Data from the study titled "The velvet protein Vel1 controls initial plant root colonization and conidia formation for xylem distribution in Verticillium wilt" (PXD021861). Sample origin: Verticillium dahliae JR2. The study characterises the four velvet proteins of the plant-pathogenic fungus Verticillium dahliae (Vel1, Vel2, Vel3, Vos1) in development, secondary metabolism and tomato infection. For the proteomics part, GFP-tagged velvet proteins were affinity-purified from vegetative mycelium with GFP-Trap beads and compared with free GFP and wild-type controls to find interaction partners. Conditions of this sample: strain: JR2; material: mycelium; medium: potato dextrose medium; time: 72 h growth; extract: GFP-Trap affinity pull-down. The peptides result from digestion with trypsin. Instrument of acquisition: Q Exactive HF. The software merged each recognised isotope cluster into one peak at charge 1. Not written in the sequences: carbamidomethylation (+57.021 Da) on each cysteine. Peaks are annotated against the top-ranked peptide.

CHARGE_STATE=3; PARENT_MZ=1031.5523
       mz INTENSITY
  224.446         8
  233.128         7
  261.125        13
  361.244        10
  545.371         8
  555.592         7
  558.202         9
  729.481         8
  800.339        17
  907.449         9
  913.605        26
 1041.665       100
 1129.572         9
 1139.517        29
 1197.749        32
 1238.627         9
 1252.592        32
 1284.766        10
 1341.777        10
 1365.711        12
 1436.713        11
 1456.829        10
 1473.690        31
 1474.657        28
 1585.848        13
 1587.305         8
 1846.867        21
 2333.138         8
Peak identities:
ion	m/z
y3	361.24
y5	545.37
y7	729.48
y9	913.61
y11	1041.67
y13	1197.75
y14	1284.77
y16	1456.83
y17	1585.85
b7	800.34
b10	1139.52
b11	1252.59
b12	1365.71
b13	1436.71
int(PTDED)	558.20
Peptide matches:
- KNPTDEDPIEILAAEDGSGVGAALIAALTLK (confidence 90%)
Calculated mass: 3091.6289 Da; Error: +2.0 ppm; Intensity explained: 66%; Bond coverage: 14 of 30; Neutral mass: 3091.635 Da